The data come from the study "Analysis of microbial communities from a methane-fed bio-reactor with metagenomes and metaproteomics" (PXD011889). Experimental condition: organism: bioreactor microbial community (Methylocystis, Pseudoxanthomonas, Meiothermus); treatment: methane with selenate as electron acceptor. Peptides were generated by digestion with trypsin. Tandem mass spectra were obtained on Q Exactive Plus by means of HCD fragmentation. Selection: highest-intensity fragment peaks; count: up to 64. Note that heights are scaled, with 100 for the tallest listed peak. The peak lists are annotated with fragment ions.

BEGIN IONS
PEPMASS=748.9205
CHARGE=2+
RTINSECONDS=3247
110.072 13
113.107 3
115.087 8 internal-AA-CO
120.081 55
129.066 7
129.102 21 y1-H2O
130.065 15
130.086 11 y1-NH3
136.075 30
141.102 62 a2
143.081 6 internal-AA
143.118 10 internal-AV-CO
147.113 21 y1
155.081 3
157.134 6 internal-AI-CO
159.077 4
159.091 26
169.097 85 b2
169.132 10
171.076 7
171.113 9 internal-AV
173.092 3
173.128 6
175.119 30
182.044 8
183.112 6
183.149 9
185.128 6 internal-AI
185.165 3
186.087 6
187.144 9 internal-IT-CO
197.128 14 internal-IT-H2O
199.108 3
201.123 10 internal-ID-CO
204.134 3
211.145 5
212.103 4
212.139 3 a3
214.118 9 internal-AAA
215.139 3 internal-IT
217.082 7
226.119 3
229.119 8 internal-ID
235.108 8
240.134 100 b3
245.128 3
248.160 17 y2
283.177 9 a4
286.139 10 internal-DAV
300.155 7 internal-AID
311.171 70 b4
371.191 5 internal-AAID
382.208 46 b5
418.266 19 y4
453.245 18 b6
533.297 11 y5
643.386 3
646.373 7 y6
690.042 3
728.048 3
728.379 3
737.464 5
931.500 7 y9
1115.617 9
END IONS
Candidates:
1. [Delta:H(2)C(2)]-AAAAAAIDAVIDGITK, fairly confident
Calculated monoisotopic mass: 1495.8246 Da | Error: +1.2 ppm | Intensity explained: 67% | Bonds covered: 11 of 15 | Measured neutral mass: 1495.826 Da | Residues the ladder does not order: A1-A2, D8-V10, G13-I14